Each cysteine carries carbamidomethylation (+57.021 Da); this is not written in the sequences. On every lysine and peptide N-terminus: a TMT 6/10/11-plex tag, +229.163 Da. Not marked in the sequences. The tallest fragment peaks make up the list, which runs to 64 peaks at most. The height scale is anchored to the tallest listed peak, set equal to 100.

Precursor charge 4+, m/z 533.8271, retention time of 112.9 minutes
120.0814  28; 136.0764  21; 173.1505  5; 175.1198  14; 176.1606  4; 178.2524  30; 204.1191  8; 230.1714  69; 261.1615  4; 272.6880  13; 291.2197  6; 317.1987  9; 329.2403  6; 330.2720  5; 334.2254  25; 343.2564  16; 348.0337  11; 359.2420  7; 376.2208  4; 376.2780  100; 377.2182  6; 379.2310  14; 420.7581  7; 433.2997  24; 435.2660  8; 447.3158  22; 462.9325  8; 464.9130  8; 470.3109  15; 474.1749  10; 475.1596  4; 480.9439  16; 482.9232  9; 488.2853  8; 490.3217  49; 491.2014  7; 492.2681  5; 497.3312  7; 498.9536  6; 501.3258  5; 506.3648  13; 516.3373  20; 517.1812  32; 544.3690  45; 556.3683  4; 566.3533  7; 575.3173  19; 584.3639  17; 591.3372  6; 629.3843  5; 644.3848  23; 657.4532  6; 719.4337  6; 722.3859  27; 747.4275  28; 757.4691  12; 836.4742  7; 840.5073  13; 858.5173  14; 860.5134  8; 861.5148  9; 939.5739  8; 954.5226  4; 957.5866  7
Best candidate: VVSEITVFGGTGVIPAK (99%)
Share of listed intensity explained: 39%
Taxon: Desulfitobacterium hafniense
Precursor neutral mass: 2131.279 Da
Residues whose order the peaks leave open: V2-E4, F8-V13
Peak identities: {"376.2780": "y1", "447.3158": "y2", "544.3690": "y3", "272.6880": "y3(2+)", "657.4532": "y4", "329.2403": "b1", "644.3848": "b4", "757.4691": "b5", "858.5173": "b6", "957.5866": "b7", "497.3312": "b3-H2O", "840.5073": "b6-H2O", "939.5739": "b7-H2O", "120.0814": "imm. F", "230.1714": "whole tag"}

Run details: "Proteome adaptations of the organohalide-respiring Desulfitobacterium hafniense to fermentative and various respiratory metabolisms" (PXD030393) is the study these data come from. Biological source: Desulfitobacterium hafniense DCB-2. Conditions of this sample: strain: DCB-2; material: cells; extract: OFF-Gel peptide fraction; fraction: 07. Proteins were cut into peptides with trypsin. The spectra come from Orbitrap Fusion Lumos, and fragmentation was by HCD.